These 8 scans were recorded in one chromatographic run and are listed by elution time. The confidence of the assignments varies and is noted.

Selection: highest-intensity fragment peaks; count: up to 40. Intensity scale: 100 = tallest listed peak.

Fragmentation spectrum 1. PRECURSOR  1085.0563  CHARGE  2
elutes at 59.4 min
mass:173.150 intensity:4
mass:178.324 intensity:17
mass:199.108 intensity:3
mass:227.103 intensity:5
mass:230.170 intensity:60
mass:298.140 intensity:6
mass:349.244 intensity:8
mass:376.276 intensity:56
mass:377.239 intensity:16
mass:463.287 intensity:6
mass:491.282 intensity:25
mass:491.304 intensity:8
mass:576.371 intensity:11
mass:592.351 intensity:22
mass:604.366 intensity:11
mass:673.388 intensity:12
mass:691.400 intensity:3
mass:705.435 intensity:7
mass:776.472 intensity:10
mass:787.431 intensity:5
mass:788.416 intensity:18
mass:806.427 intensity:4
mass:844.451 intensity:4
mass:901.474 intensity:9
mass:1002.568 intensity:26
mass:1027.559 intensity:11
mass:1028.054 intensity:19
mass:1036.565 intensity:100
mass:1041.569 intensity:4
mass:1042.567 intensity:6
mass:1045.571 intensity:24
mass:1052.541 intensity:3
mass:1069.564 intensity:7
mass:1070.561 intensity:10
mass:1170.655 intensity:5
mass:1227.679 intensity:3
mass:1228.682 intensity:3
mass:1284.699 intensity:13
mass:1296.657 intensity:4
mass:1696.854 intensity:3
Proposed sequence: (+229.16)-FNIS(+79.97)NGGPAPEAITDK(+229.16) 0.99
Error: +2.8 ppm; Share of listed intensity explained: 60%; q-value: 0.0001; Measured neutral mass: 2168.098 Da; Order taken from the database: S4-N5, P8-A9, P10-E11
Fragment assignments: [(230.170, "intact tag"), (376.276, "y1"), (1002.568, "y7"), (491.282, "b2"), (592.351, "y3"), (377.239, "b1"), (1284.699, "y11"), (673.388, "b4-H3PO4"), (604.366, "b3"), (576.371, "a3"), (776.472, "y5"), (901.474, "b7-H3PO4"), (491.304, "y2"), (349.244, "a1"), (705.435, "y4"), (1069.564, "b9-H3PO4"), (463.287, "a2"), (298.140, "internal APE"), (227.103, "internal PE"), (1170.655, "y9"), (787.431, "b5-H3PO4"), (844.451, "b6-H3PO4"), (199.108, "internal PE-CO"), (1228.682, "y10 isotope"), (1227.679, "y10")]

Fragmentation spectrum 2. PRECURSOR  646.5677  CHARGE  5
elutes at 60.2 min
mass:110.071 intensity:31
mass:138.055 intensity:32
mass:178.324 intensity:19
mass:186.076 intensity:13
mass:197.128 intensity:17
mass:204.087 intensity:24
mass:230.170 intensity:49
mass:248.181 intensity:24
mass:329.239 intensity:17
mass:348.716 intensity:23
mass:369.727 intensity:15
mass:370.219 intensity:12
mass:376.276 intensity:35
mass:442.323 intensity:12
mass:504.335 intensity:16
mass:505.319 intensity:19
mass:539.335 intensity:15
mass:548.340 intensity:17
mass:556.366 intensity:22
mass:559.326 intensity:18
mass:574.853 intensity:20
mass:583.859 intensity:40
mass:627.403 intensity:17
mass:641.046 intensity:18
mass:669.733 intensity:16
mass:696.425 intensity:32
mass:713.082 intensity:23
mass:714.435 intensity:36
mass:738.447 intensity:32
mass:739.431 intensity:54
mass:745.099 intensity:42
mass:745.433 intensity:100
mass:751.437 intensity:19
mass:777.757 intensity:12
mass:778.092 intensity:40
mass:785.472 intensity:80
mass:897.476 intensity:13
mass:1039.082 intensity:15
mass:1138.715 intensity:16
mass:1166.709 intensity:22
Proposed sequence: (+229.16)-VLNASAIPEGQFIDSK(+229.16)K(+229.16)AS(+79.97)EK(+229.16) 0.60 or (+229.16)-VLNASAIPEGQFIDS(+79.97)K(+229.16)K(+229.16)ASEK(+229.16) 0.30
The doubt is over which residue is modified.
Measured neutral mass: 3227.802 Da
Fragment assignments under the best match: [(785.472, "b6"), (230.170, "intact tag"), (714.435, "b5"), (376.276, "y1"), (696.425, "b5-H2O"), (556.366, "b3"), (505.319, "y2"), (329.239, "b1"), (627.403, "b4"), (539.335, "b3-NH3"), (777.757, "y14+++"), (442.323, "b2")]

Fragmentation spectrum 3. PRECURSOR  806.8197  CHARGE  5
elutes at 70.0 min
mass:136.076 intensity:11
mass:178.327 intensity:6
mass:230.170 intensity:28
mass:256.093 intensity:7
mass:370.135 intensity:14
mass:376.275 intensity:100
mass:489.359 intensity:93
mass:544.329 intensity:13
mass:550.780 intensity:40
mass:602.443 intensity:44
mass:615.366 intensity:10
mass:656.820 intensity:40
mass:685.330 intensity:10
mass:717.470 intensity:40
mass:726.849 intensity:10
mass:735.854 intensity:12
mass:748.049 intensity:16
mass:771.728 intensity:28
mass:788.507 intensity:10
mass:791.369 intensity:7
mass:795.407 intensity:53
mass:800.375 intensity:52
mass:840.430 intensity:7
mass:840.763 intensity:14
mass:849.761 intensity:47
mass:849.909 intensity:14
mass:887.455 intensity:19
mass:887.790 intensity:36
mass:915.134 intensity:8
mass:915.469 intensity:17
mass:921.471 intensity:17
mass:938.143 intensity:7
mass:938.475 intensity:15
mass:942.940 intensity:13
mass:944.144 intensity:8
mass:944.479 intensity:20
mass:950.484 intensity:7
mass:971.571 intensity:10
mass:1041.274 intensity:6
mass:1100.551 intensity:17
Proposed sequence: (+229.16)-QREEQAEPDGTEVADK(+229.16)AAYLTSLNS(+79.97)ADLLK(+229.16) 0.75 or (+229.16)-QREEQAEPDGTEVADK(+229.16)AAYLTS(+79.97)LNSADLLK(+229.16) 0.10 or (+229.16)-QREEQAEPDGTEVADK(+229.16)AAY(+79.97)LTSLNSADLLK(+229.16) 0.05 or (+229.16)-QREEQAEPDGTEVADK(+229.16)AAYLT(+79.97)SLNSADLLK(+229.16) 0.05
The doubt is over which residue is modified.
Measured neutral mass: 4029.062 Da
Fragment assignments under the best match: [(376.275, "y1"), (489.359, "y2"), (795.407, "b18+++"), (800.375, "b12++"), (849.761, "b19+++"), (602.443, "y3"), (656.820, "b9++"), (717.470, "y4"), (550.780, "b7++"), (887.790, "b20+++ isotope"), (230.170, "intact tag"), (771.728, "b17+++"), (887.455, "b20+++"), (1100.551, "b7"), (748.049, "b16+++"), (938.475, "y6-NH3"), (849.909, "b13++"), (544.329, "internal ADK(+229.16)"), (942.940, "b15++"), (735.854, "b11++"), (136.076, "Y immonium"), (726.849, "b11-H2O++"), (788.507, "y5"), (685.330, "b10++"), (971.571, "y7-H3PO4"), (615.366, "internal ADK(+229.16)A"), (791.369, "b12-H2O++")]

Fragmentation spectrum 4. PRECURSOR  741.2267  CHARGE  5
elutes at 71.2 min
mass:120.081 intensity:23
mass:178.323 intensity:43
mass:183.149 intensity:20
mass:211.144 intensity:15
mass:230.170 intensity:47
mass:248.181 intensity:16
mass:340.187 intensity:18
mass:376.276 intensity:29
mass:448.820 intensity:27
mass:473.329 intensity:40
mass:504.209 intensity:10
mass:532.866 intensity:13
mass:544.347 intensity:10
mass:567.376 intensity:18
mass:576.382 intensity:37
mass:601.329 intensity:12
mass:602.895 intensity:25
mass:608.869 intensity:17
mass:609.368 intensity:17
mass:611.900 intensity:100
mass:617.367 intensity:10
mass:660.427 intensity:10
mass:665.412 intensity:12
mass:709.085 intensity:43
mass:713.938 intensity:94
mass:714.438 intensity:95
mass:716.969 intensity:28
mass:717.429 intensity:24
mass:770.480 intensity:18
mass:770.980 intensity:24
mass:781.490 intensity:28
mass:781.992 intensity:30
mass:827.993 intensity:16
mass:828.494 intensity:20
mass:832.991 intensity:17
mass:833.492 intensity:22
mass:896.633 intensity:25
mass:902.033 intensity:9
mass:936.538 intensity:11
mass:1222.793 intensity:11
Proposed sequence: (+229.16)-K(+229.16)LPVPASAPLETAS(+79.97)FDLPIEQK(+229.16)EPK(+229.16) 0.70 or (+229.16)-K(+229.16)LPVPASAPLET(+79.97)ASFDLPIEQK(+229.16)EPK(+229.16) 0.25
The doubt is over which residue is modified.
Measured neutral mass: 3701.097 Da
Fragment assignments under the best match: [(611.900, "b8++"), (714.438, "y8++ isotope"), (713.938, "y8++"), (230.170, "intact tag"), (473.329, "y2"), (576.382, "b7++"), (781.992, "b11++ isotope"), (376.276, "y1"), (716.969, "b10++"), (781.490, "b11++"), (448.820, "b4++"), (896.633, "b4"), (602.895, "b8-H2O++"), (770.980, "y9++ isotope"), (120.081, "F immonium"), (183.149, "internal LP-CO"), (828.494, "y10++ isotope"), (567.376, "b7-H2O++"), (770.480, "y9++"), (340.187, "internal PLE"), (609.368, "y6++ isotope"), (608.869, "y6++"), (827.993, "y10++"), (211.144, "internal LP"), (532.866, "b6++"), (665.412, "y7++"), (1222.793, "b8"), (660.427, "b9++"), (544.347, "y5++")]

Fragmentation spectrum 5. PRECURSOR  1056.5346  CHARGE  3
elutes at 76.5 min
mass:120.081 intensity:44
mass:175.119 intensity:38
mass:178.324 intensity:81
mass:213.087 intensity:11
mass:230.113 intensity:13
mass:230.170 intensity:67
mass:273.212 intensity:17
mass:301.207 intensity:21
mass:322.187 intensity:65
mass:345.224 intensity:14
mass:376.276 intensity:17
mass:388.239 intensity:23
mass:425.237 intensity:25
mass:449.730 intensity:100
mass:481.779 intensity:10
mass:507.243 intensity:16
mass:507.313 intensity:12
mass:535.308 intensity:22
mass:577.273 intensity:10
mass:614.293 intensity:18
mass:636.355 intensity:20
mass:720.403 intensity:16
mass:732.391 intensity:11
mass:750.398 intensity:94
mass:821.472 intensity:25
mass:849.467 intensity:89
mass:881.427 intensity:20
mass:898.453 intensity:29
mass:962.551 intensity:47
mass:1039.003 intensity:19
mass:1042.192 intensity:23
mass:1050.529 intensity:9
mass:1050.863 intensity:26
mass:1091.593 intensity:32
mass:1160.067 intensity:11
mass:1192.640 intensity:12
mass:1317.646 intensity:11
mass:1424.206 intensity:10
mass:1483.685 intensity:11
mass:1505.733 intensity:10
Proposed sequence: (+229.16)-ASFTNVIETQFTVSGLTEDQRYEFR 0.99
Error: +1.4 ppm; Share of listed intensity explained: 80%; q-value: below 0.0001; Measured neutral mass: 3166.582 Da; Order taken from the database: Q10-E18, Q20-R21, Y22-E23
Fragment assignments: [(449.730, "y6++"), (750.398, "b5"), (849.467, "b6"), (230.170, "intact tag"), (322.187, "y2"), (962.551, "b7"), (120.081, "F immonium"), (175.119, "y1"), (1091.593, "b8"), (898.453, "y6"), (1050.863, "precursor-NH3+++"), (821.472, "a6"), (388.239, "b2"), (535.308, "b3"), (301.207, "b1"), (881.427, "y6-NH3"), (636.355, "b4"), (1039.003, "y17++"), (614.293, "y4"), (273.212, "a1"), (507.243, "y7++"), (230.113, "internal TQ"), (1192.640, "b9"), (507.313, "a3"), (732.391, "b5-H2O"), (1160.067, "y19++"), (1483.685, "y12-NH3"), (577.273, "internal QRYE"), (1050.529, "precursor-H2O+++")]

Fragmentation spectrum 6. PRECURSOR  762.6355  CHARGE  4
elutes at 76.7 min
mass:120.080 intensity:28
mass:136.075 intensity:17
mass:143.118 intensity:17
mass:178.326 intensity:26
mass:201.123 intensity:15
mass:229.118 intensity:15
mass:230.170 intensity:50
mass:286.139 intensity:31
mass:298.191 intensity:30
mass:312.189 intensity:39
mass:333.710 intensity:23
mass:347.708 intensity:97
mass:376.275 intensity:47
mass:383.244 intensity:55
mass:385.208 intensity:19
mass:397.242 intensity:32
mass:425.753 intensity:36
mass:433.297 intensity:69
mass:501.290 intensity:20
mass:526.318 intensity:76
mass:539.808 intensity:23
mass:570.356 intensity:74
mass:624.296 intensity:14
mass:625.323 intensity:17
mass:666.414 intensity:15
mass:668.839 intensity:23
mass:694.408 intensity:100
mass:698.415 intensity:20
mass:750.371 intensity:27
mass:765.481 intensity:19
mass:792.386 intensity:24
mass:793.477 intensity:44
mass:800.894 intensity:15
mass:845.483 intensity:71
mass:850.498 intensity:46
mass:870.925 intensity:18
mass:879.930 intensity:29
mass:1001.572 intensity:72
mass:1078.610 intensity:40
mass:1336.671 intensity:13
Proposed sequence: (+42.01)-S(+79.97)K(+229.16)GPAVGIDLGTTYSC(+45.99)VGVFQHGK(+229.16) 0.99
Error: +2.2 ppm; Share of listed intensity explained: 87%; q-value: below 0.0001; Measured neutral mass: 3046.513 Da; Order taken from the database: S1-G3, P4-A5, V6-L10, G11-T12, C16-V17, G18-V19
Fragment assignments: [(694.408, "b5-H3PO4"), (347.708, "b5-H3PO4++"), (526.318, "b3-H3PO4"), (570.356, "y3"), (1001.572, "y7"), (845.483, "y5"), (433.297, "y2"), (230.170, "intact tag"), (376.275, "y1"), (850.498, "b7-H3PO4"), (793.477, "b6-H3PO4"), (1078.610, "b9-H3PO4"), (312.189, "b4-H3PO4++"), (425.753, "b7-H3PO4++"), (397.242, "b6-H3PO4++"), (286.139, "internal GID"), (879.930, "y14++"), (120.080, "F immonium"), (750.371, "y11++"), (792.386, "b5"), (668.839, "y10++"), (539.808, "b9-H3PO4++"), (698.415, "y4"), (501.290, "y7++"), (385.208, "internal VGID"), (870.925, "y14-H2O++"), (625.323, "y9++"), (136.075, "Y immonium"), (800.894, "y12++"), (229.118, "internal ID"), (201.123, "internal ID-CO"), (624.296, "b3"), (1336.671, "y10")]

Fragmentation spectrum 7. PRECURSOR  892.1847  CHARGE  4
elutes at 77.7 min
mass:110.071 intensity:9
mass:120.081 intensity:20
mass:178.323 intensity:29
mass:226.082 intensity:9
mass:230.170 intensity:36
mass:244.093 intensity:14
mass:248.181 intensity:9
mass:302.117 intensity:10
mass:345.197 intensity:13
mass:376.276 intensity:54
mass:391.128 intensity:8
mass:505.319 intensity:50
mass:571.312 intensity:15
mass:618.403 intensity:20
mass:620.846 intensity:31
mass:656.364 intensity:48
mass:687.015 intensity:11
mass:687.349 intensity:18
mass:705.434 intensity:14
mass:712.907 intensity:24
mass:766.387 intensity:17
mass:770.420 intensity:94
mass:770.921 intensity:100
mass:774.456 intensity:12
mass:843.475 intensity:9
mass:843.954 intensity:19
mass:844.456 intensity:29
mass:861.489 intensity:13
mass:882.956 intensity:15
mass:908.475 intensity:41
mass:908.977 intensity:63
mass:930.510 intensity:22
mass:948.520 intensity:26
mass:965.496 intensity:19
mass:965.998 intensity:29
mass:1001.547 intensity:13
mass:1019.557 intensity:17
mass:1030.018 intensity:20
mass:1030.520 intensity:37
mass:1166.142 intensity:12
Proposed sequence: (+229.16)-EK(+229.16)LC(+45.99)YVALDFENEM(+15.99)ATAASSS(+79.97)SLEK(+229.16) 0.75 or (+229.16)-EK(+229.16)LC(+45.99)YVALDFENEM(+15.99)ATAASS(+79.97)SSLEK(+229.16) 0.15
The doubt is over which residue is modified.
Measured neutral mass: 3564.710 Da
Fragment assignments under the best match: [(770.921, "b9++ isotope"), (770.420, "b9++"), (908.977, "b11++ isotope"), (376.276, "y1"), (505.319, "y2"), (656.364, "b7++"), (908.475, "b11++"), (1030.520, "b13++ isotope"), (230.170, "intact tag"), (620.846, "b6++"), (844.456, "b10++ isotope"), (965.998, "b12++ isotope"), (948.520, "y7-H3PO4"), (712.907, "b8++"), (618.403, "y3"), (120.081, "F immonium"), (1030.018, "b13++"), (965.496, "b12++"), (843.954, "b10++"), (1019.557, "y8-H3PO4"), (571.312, "b5++"), (705.434, "y4"), (244.093, "internal EN"), (861.489, "y6-H3PO4"), (774.456, "y5-H3PO4"), (226.082, "internal EN-H2O"), (391.128, "internal NEM(+15.99)")]

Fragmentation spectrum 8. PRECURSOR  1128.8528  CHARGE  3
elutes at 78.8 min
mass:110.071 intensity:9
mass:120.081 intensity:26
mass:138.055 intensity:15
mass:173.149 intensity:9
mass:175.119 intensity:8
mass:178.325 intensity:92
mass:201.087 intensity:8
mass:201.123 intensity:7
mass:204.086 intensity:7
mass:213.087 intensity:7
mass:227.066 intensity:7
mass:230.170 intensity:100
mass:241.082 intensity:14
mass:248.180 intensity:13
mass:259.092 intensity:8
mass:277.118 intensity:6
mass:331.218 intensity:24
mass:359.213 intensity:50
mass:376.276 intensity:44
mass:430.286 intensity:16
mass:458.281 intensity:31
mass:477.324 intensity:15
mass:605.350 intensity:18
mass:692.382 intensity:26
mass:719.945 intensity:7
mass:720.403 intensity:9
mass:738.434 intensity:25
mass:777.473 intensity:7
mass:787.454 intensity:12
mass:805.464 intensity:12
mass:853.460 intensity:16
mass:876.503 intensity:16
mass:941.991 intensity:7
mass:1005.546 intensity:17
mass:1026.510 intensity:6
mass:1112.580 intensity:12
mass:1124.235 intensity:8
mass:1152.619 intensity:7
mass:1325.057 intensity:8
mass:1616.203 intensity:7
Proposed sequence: (+229.16)-EVFSLAEFC(+45.99)EEEEEERQGDDNFTK(+229.16) 0.99
Error: +4.4 ppm; Share of listed intensity explained: 69%; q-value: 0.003; Measured neutral mass: 3383.537 Da; Order taken from the database: C9-D19, N21-F22
Fragment assignments: [(230.170, "intact tag"), (359.213, "b1"), (376.276, "y1"), (458.281, "b2"), (120.081, "F immonium"), (692.382, "b4"), (738.434, "y4"), (331.218, "a1"), (605.350, "b3"), (1005.546, "b7"), (430.286, "a2"), (876.503, "b6"), (853.460, "y5"), (477.324, "y2"), (241.082, "internal EE-H2O"), (805.464, "b5"), (787.454, "b5-H2O"), (259.092, "internal EE"), (201.087, "internal AE"), (1152.619, "b8"), (201.123, "internal SL"), (777.473, "a5"), (277.118, "internal EF")]

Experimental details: This one is from Mus musculus. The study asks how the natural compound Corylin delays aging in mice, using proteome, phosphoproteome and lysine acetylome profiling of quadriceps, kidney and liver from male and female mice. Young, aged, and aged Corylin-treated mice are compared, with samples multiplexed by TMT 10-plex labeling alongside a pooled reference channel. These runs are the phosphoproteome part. Experimental condition: strain: C57BL/6J; material: quadriceps muscle; extract: TiO2 phosphopeptide enrichment (acetyl-lysine flow-through); sex: male; mixed groups: young, aged, aged + Corylin, pooled reference. The proteins had been digested by trypsin. The mass spectrometer used for acquisition was Orbitrap Fusion Lumos.